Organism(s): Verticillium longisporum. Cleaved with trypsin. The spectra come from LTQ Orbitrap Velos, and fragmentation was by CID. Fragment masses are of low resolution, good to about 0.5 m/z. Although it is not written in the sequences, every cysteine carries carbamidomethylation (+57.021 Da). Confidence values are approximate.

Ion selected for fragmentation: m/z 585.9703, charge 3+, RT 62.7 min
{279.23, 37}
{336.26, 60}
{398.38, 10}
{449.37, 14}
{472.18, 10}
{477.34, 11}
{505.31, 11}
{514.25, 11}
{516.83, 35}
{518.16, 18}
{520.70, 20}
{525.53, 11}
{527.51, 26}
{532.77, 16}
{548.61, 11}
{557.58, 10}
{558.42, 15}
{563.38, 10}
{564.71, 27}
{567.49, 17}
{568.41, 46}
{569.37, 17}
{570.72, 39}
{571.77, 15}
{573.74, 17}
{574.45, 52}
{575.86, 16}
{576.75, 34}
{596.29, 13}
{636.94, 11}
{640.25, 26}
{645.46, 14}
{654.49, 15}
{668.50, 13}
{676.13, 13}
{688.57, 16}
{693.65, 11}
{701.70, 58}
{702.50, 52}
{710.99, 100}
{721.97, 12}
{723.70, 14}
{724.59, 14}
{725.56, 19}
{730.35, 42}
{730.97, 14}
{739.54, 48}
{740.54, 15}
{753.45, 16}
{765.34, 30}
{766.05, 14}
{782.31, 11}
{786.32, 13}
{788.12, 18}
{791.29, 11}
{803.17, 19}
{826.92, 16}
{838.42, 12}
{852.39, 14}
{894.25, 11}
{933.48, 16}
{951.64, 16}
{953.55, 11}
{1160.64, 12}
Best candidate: LANDLLYTGAQFLGPY - 90%
Calculated mass: 1754.8879 Da
Intensity explained: 32%
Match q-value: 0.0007
Neutral mass: 1754.889 Da
Peptide ends: one end was not made by the enzyme
Residues whose order the peaks leave open: L1-L5, G9-A10
Identified fragments:
279.23 y2
336.26 y3
449.37 y4
516.83 b10++
527.51 b5
596.29 y5
640.25 b6
654.49 b12++
710.99 b13++
724.59 y6
739.54 b14++
788.12 b15++
852.39 y8
953.55 y9
1160.64 b11